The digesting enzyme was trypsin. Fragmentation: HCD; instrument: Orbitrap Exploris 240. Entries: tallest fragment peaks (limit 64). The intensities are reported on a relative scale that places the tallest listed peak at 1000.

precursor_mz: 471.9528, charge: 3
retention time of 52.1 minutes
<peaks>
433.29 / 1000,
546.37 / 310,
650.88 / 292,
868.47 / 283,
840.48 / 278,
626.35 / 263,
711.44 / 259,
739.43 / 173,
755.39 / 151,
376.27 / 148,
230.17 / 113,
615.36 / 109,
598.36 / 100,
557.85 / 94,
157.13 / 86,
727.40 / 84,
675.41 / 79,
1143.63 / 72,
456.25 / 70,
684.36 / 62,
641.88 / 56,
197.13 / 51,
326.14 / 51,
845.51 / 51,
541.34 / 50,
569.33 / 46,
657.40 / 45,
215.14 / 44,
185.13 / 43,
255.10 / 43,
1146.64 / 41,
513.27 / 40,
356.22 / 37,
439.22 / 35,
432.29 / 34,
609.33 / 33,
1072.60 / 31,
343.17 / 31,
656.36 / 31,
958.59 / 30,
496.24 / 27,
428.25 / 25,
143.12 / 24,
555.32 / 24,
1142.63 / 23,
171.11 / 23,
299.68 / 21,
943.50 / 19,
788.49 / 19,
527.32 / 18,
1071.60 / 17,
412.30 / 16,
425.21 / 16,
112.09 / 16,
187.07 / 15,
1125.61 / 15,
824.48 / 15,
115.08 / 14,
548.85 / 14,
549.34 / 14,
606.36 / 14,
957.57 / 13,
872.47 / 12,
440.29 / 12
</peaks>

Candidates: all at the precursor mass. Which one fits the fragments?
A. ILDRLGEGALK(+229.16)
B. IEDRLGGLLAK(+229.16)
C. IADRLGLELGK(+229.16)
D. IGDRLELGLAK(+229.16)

Answer: C
Looking at matched b and y ions, we get 2 for A, 3 for B, 16 for C and 5 for D.

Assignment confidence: very strong
Annotation: imm(R-NH3) (112.09), internal LG-CO (143.12), a2 (157.13), internal LG (171.11), b2 (185.13), internal AD (187.07), intact tag (230.17), internal ADR (343.17), y1 (376.27), a4 (428.25), y2 (433.29), b4-NH3 (439.22), internal RLGL (440.29), b4 (456.25), a5 (541.34), y3 (546.37), y8-H2O++ (548.85), y8-NH3++ (549.34), y8++ (557.85), b5 (569.33), a6 (598.36), y9-H2O++ (606.36), b6-NH3 (609.33), y9++ (615.36), b6 (626.35), y10-H2O++ (641.88), y10++ (650.88), y4-H2O (657.40), y4 (675.41), a7 (711.44), b7 (739.43), y5 (788.49), a8 (840.48), y6 (845.51), b8 (868.47), y7 (958.59)